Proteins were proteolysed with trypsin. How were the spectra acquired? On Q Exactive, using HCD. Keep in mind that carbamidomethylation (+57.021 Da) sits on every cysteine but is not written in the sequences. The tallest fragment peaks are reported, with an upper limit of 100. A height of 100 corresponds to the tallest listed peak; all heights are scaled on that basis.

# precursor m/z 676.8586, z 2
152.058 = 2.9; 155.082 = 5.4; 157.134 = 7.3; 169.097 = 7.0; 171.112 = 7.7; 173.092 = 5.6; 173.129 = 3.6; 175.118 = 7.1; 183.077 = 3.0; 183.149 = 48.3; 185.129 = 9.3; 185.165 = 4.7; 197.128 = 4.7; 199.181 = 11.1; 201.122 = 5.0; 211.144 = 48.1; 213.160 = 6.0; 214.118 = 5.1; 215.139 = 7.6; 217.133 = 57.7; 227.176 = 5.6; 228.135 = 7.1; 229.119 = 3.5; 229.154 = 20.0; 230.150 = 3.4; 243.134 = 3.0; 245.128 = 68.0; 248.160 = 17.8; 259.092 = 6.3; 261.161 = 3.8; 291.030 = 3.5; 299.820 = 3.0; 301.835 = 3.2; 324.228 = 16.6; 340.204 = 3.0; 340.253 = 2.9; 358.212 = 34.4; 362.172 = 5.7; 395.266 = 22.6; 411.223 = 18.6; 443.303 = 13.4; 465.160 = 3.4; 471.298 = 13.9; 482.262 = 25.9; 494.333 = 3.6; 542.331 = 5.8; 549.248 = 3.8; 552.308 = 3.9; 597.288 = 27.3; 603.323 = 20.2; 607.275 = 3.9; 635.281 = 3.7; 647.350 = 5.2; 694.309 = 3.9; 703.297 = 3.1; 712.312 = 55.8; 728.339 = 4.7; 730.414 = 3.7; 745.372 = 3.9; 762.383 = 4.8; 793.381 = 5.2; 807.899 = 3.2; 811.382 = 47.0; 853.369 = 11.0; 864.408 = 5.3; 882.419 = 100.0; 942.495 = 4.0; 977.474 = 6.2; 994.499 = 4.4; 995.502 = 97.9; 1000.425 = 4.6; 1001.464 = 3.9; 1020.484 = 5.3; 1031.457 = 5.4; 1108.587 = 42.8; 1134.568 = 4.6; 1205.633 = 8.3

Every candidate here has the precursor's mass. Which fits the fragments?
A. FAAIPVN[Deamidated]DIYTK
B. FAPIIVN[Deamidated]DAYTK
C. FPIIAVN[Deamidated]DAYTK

Choice C (FPIIAVN[Deamidated]DAYTK). Matched b and y fragment ions: 5 for A, 10 for B and 16 for C.

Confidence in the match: almost certain
Peak labels:
m/z 882.419: y8
m/z 995.502: y9
m/z 245.128: b2
m/z 217.133: a2
m/z 712.312: y6
m/z 183.149: internal PI-CO
m/z 211.144: internal PI
m/z 811.382: y7
m/z 1108.587: y10
m/z 358.212: b3
m/z 597.288: y5
m/z 482.262: y4
m/z 395.266: internal PIIA
m/z 603.323: y11++
m/z 411.223: y3
m/z 248.160: y2
m/z 324.228: internal PII
m/z 471.298: b4
m/z 443.303: a4
m/z 199.181: internal II-CO
m/z 185.129: internal IA
m/z 1205.633: y11
m/z 171.112: internal AV
m/z 157.134: internal IA-CO
m/z 542.331: b5
m/z 227.176: internal II
m/z 864.408: y8-H2O
m/z 942.495: b9
m/z 694.309: y6-H2O
m/z 494.333: internal PIIAV
m/z 465.160: internal N[Deamidated]DAY
m/z 230.150: y2-H2O
m/z 340.204: b3-H2O